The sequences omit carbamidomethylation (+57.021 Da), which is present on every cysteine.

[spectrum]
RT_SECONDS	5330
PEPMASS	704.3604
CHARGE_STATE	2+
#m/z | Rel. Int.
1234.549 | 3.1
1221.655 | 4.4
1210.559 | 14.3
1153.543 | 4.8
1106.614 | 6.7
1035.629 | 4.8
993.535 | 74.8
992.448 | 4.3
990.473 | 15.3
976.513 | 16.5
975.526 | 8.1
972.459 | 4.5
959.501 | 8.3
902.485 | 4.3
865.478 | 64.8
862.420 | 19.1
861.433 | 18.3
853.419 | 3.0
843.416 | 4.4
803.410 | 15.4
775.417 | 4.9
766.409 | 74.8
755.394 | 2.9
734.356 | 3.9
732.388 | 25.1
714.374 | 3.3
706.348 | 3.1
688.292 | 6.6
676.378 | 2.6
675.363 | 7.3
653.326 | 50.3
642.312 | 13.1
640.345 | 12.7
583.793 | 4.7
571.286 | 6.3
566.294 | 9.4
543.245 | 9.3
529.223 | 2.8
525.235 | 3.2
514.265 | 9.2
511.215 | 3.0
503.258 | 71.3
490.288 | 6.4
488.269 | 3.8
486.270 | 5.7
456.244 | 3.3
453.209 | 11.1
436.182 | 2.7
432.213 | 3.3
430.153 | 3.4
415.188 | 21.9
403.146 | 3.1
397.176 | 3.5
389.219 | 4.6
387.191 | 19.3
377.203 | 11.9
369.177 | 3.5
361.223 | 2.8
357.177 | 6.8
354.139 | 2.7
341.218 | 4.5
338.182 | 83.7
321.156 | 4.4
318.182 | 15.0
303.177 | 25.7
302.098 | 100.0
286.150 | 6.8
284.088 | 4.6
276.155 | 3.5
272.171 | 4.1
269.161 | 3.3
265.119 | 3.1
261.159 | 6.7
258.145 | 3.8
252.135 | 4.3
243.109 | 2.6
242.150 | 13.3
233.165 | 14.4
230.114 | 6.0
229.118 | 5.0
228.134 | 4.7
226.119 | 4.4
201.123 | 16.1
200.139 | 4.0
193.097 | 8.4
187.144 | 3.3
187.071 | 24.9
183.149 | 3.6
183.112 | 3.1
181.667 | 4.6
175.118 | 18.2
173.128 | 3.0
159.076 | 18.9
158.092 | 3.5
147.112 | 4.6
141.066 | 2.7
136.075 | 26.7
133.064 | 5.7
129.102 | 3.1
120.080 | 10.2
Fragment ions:
302.098,b3
338.182,y2
766.409,y6
993.535,y8
865.478,y7
653.326,y5
136.075,Imm-Y
187.071,b2
159.076,a2
175.118,y1
976.513,y8-NH3
201.123,int LS
242.150,int IQ
642.312,b6
453.209,y3
566.294,y4
543.245,b5
975.526,y8-H2O
357.177,int DIQ
1106.614,y9
229.118,int DI
228.134,int QV
284.088,b3-H2O
341.218,int IQV
1221.655,y10
321.156,y2-NH3
200.139,int QV-CO
488.269,y8-H2O^2+
397.176,b4-H2O
158.092,y1-NH3
456.244,int DIQV
525.235,b5-H2O
183.112,int LS-H2O
173.128,int LS-CO
755.394,b7
436.182,y3-NH3
ID: DADIQVLSIDYR 0.99
Modified residues: none
Formula: C61H98N16O22
Monoisotopic mass: 1406.7042 Da
Share of listed intensity explained: 57%
Backbone bonds with an ion: 10 of 11
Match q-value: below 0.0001
Protein match: Carboxylic ester hydrolase LipN (lipN, P95125)
Taxon: Mycobacterium tuberculosis
Observed mass: 1406.706 Da
Residues whose order the peaks leave open: D1-A2
Likely interfering peptide: LFGAPPGYVGYEEGGQLTEK [z=3] - y1 147.112, b2 261.159, y2 276.155, b3 318.182, y3 377.203, b4 389.219, b5 486.270, y4 490.288, b7 640.345, y6 675.363, y7 732.388, b8 803.410, y8 861.433, b10 959.501, y9 990.473, y10 1153.543, y11 1210.559

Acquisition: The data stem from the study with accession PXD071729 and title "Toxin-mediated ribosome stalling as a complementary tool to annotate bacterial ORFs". In terms of species, the sample is from Mycobacterium tuberculosis H37Rv. The enzyme used for digestion was trypsin. Spectra from Orbitrap Eclipse.